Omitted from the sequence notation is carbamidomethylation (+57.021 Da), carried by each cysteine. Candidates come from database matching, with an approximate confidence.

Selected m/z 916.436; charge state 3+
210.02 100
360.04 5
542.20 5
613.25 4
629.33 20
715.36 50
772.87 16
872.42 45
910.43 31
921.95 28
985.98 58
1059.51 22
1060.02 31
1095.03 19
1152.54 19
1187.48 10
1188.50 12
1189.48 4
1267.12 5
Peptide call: QSDLDAFGAVAQDGDQAGADRLVSQGR, 90%
Theoretical neutral mass: 2746.2907 Da; Matched intensity: 72%; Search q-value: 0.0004; Taxon: Pseudomonas putida; Neutral mass: 2746.286 Da; Residues whose order the peaks leave open: Q1-L4, G8-A9, A11-Q12, G14-D15, Q16-R27
Marked peaks: 629.33: y12^2; 715.36: y14^2; 772.87: y15^2; 872.42: y17^2; 921.95: y18^2; 985.98: y20^2; 1059.51: y21^2; 1095.03: y22^2; 1152.54: y23^2; 542.20: b5-NH3; 613.25: b6-NH3; 910.43: parent-H2O^3; 1060.02: y21^2 M+1

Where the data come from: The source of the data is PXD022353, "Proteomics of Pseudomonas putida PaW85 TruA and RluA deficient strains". Derived from Pseudomonas putida KT2440. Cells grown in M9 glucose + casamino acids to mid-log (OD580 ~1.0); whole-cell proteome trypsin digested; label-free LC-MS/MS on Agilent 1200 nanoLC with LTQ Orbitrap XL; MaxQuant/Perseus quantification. Sample details: strain: PaW85 (KT2440 isogenic); material: whole cells; genotype: truA deletion; medium: M9 glucose + casamino acids; time: mid-log phase. Digestion was done with trypsin. The measurements were made on LTQ Orbitrap XL.